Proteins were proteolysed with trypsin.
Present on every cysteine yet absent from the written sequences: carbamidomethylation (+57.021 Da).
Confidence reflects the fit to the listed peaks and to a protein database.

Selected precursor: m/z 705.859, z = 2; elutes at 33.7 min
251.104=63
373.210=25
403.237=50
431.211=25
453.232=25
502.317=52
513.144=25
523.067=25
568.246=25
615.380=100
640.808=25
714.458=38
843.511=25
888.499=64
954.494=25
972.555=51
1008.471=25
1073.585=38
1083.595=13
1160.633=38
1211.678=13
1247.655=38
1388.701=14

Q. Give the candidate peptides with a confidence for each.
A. YSSTEEVLVAANK [very high, 99%]

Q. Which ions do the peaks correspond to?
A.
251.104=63 b2
373.210=25 ?
403.237=50 y4
431.211=25 ?
453.232=25 ?
502.317=52 y5
513.144=25 ?
523.067=25 ?
568.246=25 b5
615.380=100 y6
640.808=25 ?
714.458=38 y7
843.511=25 y8
888.499=64 ?
954.494=25 y9-H2O
972.555=51 y9
1008.471=25 b9
1073.585=38 y10
1083.595=13 ?
1160.633=38 y11
1211.678=13 ?
1247.655=38 y12
1388.701=14 ?